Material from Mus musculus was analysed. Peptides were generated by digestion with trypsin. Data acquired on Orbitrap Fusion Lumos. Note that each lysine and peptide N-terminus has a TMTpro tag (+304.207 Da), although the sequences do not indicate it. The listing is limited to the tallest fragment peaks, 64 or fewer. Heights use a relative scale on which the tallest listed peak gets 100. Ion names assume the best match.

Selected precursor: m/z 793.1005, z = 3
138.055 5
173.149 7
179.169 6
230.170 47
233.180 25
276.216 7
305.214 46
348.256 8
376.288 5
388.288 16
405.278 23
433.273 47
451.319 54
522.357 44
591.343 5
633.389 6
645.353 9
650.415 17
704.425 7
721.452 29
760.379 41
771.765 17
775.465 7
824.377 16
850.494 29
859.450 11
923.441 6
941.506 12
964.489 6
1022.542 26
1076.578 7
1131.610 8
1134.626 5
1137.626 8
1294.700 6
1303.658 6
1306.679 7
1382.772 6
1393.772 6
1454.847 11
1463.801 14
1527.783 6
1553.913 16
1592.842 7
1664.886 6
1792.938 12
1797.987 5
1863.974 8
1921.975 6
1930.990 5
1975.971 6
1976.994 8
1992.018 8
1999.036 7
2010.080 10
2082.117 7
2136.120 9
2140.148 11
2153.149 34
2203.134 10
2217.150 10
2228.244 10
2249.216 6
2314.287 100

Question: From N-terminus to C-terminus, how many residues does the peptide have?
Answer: Number of residues: 13.

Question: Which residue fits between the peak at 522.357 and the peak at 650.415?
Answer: That is a gap of 128.058, so it matches glutamine (Q) (residue mass 128.059).

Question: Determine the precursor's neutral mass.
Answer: 2376.280 Da, calculated as (m/z − 1.00728) × 3.

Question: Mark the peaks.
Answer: 451.319 -> y1 +K | 522.357 -> y2 +A | 650.415 -> y3 +Q | 721.452 -> y4 +A | 850.494 -> y5 +E | 1022.542 -> y7 +GD | 1454.847 -> y8 +K | 1553.913 -> y9 +V | 1797.987 -> y11 +ED | 433.273 -> b1 +Q | 824.377 -> b4 +M[+15.9949]ED | 923.441 -> b5 +V | 1527.783 -> b8 +KGD | 633.389 -> y3-17 | 704.425 -> y4-17 | 645.353 -> b3-64 | 760.379 -> b4-64 | 859.450 -> b5-64 | 1463.801 -> b8-64 | 1592.842 -> b9-64 | 405.278 -> a1 | 771.765 -> precursor-64(3+) | 305.214 -> tag ion

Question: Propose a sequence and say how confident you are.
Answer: QM[+15.9949]EDVKGDEAQAK
Conf.: very strong, 99%

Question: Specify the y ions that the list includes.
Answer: y1, y2, y3, y4, y5, y7, y8, y9 and y11.